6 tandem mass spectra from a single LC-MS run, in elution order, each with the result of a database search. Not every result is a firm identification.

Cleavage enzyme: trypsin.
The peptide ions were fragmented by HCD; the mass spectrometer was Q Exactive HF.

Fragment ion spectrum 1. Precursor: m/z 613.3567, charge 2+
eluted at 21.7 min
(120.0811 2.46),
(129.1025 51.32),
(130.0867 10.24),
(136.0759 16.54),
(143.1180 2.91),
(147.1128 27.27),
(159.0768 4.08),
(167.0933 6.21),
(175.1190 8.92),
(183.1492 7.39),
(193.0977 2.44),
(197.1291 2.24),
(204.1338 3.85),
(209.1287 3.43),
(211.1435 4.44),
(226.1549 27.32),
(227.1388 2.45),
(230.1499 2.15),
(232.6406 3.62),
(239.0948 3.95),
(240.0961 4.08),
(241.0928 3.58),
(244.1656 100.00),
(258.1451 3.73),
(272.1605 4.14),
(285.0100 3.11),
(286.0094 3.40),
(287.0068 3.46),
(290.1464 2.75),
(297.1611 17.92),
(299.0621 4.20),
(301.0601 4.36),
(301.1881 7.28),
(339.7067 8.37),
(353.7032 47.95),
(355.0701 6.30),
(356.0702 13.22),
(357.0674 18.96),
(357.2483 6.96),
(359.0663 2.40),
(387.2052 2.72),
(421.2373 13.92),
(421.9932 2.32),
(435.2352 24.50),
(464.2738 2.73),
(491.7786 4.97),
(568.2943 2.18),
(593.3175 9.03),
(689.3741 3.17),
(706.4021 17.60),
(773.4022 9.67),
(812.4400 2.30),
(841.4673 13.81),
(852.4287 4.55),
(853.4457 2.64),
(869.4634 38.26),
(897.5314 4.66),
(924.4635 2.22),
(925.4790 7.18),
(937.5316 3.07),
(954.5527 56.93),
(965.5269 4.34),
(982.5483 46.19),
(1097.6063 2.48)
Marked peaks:
147.1128  y(1)
244.1656  y(2)
357.2483  y(3)
464.2738  b(3)
593.3175  b(4)
297.1611  b(4)++
706.4021  b(5)
353.7032  b(5)++
869.4634  b(6)
435.2352  b(6)++
982.5483  b(7)
491.7786  b(7)++
129.1025  y(1)-H2O
130.0867  y(1)-NH3
226.1549  y(2)-H2O
227.1388  y(2)-NH3
689.3741  b(5)-NH3
852.4287  b(6)-NH3
965.5269  b(7)-NH3
841.4673  a(6)
954.5527  a(7)
183.1492  int(LP-CO)
211.1435  int(LP)
136.0759  imm(Y)
Peptide call: RIH[Carbamidomethyl]ELYLPK (favoured, 65%); else something unlisted (outside chance, 35%)

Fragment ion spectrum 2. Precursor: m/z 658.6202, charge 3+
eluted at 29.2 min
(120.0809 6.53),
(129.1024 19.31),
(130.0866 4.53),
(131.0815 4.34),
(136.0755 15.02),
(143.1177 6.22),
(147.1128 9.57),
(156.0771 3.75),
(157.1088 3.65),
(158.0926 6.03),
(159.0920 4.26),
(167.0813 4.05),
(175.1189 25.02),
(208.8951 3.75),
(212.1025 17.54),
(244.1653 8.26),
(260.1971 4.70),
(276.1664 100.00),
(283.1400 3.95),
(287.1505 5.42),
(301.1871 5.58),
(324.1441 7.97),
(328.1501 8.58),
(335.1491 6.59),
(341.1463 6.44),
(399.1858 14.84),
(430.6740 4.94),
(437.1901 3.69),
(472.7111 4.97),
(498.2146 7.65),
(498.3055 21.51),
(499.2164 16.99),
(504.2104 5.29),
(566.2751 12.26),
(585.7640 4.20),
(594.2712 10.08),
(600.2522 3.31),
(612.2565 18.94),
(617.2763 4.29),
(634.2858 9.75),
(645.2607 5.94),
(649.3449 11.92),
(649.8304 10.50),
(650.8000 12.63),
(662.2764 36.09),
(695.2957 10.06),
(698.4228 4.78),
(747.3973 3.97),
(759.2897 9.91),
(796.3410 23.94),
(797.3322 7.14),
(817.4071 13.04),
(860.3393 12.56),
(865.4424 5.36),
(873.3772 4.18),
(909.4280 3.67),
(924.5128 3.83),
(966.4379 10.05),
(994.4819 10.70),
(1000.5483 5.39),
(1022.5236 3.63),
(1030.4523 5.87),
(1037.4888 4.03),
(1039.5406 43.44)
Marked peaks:
175.1189  y(1)
335.1491  y(2)
498.2146  y(3)
612.2565  y(4)
759.2897  y(5)
860.3393  y(6)
430.6740  y(6)++
1030.4523  y(8)
499.2164  b(4)
662.2764  b(5)
873.3772  b(7)
157.1088  y(1)-H2O
158.0926  y(1)-NH3
695.2957  y(5)-CH4SO
796.3410  y(6)-CH4SO
909.4280  y(7)-CH4SO
1037.4888  y(9)-CH4SO
645.2607  b(5)-NH3
131.0815  a(1)
634.2858  a(5)
283.1400  int(PNA)
341.1463  int(PEN)
504.2104  int(PENY)
136.0755  imm(Y)
Peptide call: [Carbamidomethyl]-TPENYPNAGLTM[Oxidation]NYC[Carbamidomethyl]R (uncertain, 55%); else TPE[Carbamidomethyl]NYPNAGLTM[Oxidation]NYC[Carbamidomethyl]R (outside chance, 10%); else something unlisted (outside chance, 35%)
The doubt is over which residue is modified.

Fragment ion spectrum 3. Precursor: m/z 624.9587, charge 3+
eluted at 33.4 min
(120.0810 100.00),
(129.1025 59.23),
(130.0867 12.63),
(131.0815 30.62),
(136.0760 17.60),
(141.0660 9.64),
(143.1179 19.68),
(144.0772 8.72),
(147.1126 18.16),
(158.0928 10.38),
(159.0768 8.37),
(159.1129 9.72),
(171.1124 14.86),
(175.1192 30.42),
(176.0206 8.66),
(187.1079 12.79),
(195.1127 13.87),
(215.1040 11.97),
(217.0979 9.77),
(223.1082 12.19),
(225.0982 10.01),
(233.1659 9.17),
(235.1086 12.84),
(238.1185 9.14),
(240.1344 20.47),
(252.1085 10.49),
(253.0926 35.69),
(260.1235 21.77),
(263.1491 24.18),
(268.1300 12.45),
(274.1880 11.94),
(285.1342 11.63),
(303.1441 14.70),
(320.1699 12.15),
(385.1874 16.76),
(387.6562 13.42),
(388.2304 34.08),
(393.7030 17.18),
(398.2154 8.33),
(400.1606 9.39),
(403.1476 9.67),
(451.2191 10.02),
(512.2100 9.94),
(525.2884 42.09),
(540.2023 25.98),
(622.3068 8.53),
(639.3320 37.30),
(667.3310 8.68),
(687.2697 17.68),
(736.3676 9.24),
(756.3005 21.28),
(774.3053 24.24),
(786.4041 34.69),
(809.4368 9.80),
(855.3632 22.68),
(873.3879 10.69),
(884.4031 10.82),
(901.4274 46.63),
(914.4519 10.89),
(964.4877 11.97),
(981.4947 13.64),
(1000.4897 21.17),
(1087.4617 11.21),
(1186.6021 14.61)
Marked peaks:
175.1192  y(1)
274.1880  y(2)
388.2304  y(3)
525.2884  y(4)
263.1491  y(4)++
639.3320  y(5)
320.1699  y(5)++
786.4041  y(6)
393.7030  y(6)++
901.4274  y(7)
451.2191  y(7)++
1000.4897  y(8)
1186.6021  y(10)
667.3310  y(11)++
159.0768  b(1)
403.1476  b(3)
540.2023  b(4)
687.2697  b(5)
774.3053  b(6)
387.6562  b(6)++
873.3879  b(7)
1087.4617  b(9)
158.0928  y(1)-NH3
622.3068  y(5)-NH3
385.1874  y(6)-NH3++
884.4031  y(7)-NH3
756.3005  b(6)-H2O
855.3632  b(7)-H2O
131.0815  a(1)
260.1235  a(2)
512.2100  a(4)
159.1129  int(SV-CO)
187.1079  int(SV)
215.1040  int(VD)
217.0979  int(FS-H2O)
225.0982  int(DH-CO)
235.1086  int(FS)
252.1085  int(NH)
253.0926  int(DH)
285.1342  int(HF)
400.1606  int(DHF)
120.0810  imm(F)
Peptide call: [Carbamidomethyl]-TEDHFSVVDFNHNVR (probable, 90%)
Modifications: carbamidomethylation on the N-terminus
Chemical formula: C81H117N25O27
Monoisotopic mass: 1871.8551 Da

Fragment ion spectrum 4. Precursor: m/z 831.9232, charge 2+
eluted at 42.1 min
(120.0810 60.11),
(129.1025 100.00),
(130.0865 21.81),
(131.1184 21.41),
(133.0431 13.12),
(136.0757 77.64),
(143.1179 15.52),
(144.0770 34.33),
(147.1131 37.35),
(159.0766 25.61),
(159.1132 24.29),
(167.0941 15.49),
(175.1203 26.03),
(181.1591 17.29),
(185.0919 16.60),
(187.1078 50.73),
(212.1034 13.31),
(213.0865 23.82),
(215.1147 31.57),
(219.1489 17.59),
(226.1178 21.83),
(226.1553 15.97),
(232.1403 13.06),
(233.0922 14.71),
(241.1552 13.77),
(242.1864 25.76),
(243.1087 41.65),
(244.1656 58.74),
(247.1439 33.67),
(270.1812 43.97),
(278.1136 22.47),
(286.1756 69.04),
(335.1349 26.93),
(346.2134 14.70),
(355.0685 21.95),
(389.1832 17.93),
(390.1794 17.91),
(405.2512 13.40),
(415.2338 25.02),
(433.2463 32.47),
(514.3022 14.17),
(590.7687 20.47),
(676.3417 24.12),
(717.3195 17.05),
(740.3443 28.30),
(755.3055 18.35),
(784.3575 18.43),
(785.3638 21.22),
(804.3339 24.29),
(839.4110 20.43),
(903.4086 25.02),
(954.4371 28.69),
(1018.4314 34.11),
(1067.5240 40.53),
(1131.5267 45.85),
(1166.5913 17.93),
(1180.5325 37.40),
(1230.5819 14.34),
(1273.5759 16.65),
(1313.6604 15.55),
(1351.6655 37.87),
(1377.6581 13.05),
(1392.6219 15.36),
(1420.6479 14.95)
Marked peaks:
175.1203  y(1)
232.1403  y(2)
717.3195  y(6)
804.3339  y(7)
903.4086  y(8)
1018.4314  y(9)
1131.5267  y(10)
1230.5819  y(11)
1377.6581  y(12)
187.1078  b(2)
286.1756  b(3)
433.2463  b(4)
215.1147  y(2)-NH3
740.3443  y(7)-CH4SO
839.4110  y(8)-CH4SO
954.4371  y(9)-CH4SO
1067.5240  y(10)-CH4SO
1166.5913  y(11)-CH4SO
1313.6604  y(12)-CH4SO
415.2338  b(4)-H2O
514.3022  b(5)-H2O
159.1132  a(2)
405.2512  a(4)
346.2134  int(VVF)
120.0810  imm(F)
Peptide call: SVVFVIDVSGSM[Oxidation]H[Carbamidomethyl]GR (favoured, 70%); else something unlisted (outside chance, 30%)

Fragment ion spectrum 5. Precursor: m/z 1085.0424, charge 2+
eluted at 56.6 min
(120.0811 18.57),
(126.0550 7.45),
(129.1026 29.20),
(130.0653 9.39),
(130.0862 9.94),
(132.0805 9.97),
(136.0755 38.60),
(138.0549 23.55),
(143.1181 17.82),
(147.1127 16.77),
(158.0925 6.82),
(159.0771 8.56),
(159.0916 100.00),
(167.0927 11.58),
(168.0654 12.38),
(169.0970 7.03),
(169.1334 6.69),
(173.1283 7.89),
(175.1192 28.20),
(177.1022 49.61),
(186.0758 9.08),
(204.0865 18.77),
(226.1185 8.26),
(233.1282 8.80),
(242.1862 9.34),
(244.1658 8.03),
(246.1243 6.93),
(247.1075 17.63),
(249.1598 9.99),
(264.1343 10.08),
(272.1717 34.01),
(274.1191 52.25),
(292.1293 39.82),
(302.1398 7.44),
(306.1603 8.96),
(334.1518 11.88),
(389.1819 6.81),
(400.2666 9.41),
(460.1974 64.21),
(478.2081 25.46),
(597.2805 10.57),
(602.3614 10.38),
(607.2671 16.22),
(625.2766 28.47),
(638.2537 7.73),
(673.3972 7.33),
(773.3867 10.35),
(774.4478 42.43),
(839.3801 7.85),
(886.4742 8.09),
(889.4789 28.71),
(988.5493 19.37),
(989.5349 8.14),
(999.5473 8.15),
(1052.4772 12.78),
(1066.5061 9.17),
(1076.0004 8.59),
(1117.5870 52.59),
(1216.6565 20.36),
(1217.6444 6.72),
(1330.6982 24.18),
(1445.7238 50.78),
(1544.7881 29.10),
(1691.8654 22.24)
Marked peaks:
175.1192  y(1)
272.1717  y(2)
400.2666  y(3)
602.3614  y(5)
673.3972  y(6)
774.4478  y(7)
1330.6982  y(12)
1445.7238  y(13)
1544.7881  y(14)
1691.8654  y(15)
292.1293  b(2)
478.2081  b(3)
625.2766  b(4)
839.3801  b(6)
158.0925  y(1)-NH3
274.1191  b(2)-H2O
460.1974  b(3)-H2O
607.2671  b(4)-H2O
177.1022  a(1)
264.1343  a(2)
597.2805  a(4)
120.0811  imm(F)
159.0916  imm(W)
Peptide call: [Carbamidomethyl]-FSWFVDDVEVNTATTKPR (favoured, 70%); else something unlisted (outside chance, 30%)

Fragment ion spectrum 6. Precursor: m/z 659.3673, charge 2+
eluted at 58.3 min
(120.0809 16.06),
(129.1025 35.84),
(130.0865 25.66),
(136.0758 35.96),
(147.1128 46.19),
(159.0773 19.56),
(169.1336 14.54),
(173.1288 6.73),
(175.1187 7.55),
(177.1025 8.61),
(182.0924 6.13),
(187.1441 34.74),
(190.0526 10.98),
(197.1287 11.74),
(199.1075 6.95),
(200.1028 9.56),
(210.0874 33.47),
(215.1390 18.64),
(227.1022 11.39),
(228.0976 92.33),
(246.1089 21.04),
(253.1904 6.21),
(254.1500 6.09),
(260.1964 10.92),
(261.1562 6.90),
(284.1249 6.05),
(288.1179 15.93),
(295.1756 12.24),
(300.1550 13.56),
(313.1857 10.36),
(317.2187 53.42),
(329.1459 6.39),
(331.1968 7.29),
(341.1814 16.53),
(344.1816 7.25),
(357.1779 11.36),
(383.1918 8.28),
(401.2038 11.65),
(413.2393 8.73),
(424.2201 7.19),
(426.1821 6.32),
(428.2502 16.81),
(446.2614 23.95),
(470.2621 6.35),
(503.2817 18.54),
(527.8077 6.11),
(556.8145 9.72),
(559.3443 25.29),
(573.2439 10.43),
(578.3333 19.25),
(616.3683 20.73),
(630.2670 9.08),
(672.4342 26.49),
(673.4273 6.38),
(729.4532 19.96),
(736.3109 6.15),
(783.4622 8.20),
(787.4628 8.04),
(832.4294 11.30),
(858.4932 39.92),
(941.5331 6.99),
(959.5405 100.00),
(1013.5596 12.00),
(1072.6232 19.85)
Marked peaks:
147.1128  y(1)
260.1964  y(2)
317.2187  y(3)
446.2614  y(4)
559.3443  y(5)
672.4342  y(6)
858.4932  y(7)
959.5405  y(8)
1072.6232  y(9)
246.1089  b(3)
129.1025  y(1)-H2O
130.0865  y(1)-NH3
428.2502  y(4)-H2O
941.5331  y(8)-H2O
527.8077  y(9)-H2O++
578.3333  y(10)-H2O++
228.0976  b(3)-H2O
341.1814  b(4)-H2O
187.1441  int(TL-CO)
197.1287  int(TL-H2O)
215.1390  int(TL)
288.1179  int(TE[Carbamidomethyl])
300.1550  int(E[Carbamidomethyl]I)
383.1918  int(LTE[Carbamidomethyl]-H2O)
401.2038  int(LTE[Carbamidomethyl])
413.2393  int(E[Carbamidomethyl]IL)
Peptide call: GSTLTE[Carbamidomethyl]ILEGLK (favoured, 65%); else GSTLTEILE[Carbamidomethyl]GLK (outside chance, 5%); else something unlisted (outside chance, 30%)
The doubt is over which residue is modified.